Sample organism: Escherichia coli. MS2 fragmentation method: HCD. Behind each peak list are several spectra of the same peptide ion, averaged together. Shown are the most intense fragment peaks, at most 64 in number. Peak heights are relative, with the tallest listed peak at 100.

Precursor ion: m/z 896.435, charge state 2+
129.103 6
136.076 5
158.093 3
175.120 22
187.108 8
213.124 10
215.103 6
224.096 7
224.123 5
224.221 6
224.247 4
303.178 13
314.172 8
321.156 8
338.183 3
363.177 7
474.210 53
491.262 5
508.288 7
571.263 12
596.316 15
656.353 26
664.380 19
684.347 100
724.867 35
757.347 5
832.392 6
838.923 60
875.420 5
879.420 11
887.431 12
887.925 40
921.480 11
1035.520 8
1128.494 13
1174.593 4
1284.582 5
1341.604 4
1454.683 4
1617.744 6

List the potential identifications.
* DVEGAERNGAEGVGLYR | high, 99%

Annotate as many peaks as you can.
immonium Y = 136.076; y1-17 = 158.093; y1 = 175.120; a2 = 187.108; b2 = 215.103; y2-17 = 321.156; y2 = 338.183; y4-17 = 491.262; y4 = 508.288; y11^2 = 596.316; y6 = 664.380; y14^2 = 724.867; b7 = 757.347; y16^2 = 838.923; parent-18^2 = 887.431; parent-17^2 = 887.925; y9 = 921.480; y10 = 1035.520; b11 = 1128.494; y11-17 = 1174.593; b13 = 1284.582; b14 = 1341.604; b15 = 1454.683; b16 = 1617.744